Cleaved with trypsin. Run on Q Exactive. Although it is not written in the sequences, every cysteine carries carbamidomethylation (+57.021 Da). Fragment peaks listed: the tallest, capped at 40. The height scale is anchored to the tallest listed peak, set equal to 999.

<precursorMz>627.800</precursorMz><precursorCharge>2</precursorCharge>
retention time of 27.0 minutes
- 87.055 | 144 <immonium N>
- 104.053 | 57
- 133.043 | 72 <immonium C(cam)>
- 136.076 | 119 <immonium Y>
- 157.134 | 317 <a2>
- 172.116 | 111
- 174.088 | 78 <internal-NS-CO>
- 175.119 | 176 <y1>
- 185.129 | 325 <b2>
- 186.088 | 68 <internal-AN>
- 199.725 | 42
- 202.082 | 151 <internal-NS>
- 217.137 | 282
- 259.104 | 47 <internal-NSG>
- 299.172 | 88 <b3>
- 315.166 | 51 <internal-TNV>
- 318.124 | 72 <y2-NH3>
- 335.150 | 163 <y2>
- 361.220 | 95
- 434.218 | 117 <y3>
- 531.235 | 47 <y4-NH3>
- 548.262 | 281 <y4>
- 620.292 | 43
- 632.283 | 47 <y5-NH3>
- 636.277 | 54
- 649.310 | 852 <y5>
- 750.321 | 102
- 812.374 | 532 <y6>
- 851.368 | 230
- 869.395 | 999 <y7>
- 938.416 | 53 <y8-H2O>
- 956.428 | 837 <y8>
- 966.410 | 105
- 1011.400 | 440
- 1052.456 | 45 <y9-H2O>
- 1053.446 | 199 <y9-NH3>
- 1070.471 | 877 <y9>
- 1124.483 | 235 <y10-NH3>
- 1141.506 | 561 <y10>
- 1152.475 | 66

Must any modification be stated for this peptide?
None to report.

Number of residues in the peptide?
11 residues.

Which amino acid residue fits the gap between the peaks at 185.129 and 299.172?
The residue mass of asparagine (N) is 114.043, which matches the gap of 114.043.

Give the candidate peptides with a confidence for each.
{"IANSGYTNVCR": 0.99}

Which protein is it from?
CoA transferase subunit A (FUT82_03415, A0AAE6M768, Treponema phagedenis), residues 75 to 85 (other genes whose proteins hold it: 1).